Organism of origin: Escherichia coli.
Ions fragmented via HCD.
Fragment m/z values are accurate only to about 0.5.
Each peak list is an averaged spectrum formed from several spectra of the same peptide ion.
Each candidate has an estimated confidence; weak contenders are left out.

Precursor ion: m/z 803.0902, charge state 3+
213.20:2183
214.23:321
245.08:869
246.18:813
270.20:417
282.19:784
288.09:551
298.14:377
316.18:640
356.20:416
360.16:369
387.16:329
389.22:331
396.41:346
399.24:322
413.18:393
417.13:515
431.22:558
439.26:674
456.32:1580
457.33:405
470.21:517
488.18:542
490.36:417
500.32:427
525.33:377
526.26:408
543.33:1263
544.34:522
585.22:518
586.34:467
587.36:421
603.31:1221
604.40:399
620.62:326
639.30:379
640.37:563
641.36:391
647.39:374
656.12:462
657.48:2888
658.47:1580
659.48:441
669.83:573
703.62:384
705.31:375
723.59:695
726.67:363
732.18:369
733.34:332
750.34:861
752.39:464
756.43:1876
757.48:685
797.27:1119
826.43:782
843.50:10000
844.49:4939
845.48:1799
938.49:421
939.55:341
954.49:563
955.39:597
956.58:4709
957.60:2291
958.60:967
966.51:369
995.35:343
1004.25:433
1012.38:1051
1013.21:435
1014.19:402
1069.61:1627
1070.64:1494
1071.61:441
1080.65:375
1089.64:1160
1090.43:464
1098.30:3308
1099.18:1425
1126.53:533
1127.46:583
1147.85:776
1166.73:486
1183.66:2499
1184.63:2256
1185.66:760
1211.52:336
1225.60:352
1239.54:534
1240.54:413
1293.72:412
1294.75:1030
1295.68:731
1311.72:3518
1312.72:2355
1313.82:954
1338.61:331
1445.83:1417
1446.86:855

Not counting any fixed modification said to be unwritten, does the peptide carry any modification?
Yes. What should be reported: a heavy SILAC label on L13.

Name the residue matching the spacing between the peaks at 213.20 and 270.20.
Measured gap 57.00 versus residue mass 57.02: a match to glycine (G).

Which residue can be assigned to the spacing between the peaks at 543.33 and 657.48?
The spacing comes out at 114.15. That corresponds to asparagine (N), residue mass 114.04.

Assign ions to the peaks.
213.20	b2
246.18	y2
270.20	b3
439.26	y4-NH3
456.32	y4
457.33	y4 13C
500.32	b5
525.33	y5-H2O
543.33	y5
544.34	y5 13C
640.37	y6-NH3
657.48	y6
658.47	y6 13C
723.59	y13++
756.43	y7
757.48	y7 13C
843.50	y8
844.49	y8 13C
954.49	y17++
956.58	y9
957.60	y9 13C
1012.38	y18++
1069.61	y19++
1098.30	y20++
1445.83	y13
1446.86	y13 13C

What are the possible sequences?
IVGDDEADFKQNL(+6.02)ISVNSPIAR
Reliability: 0.99

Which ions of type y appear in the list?
y2, y4, y5, y6, y7, y8, y9, y13, y17, y18, y19 and y20.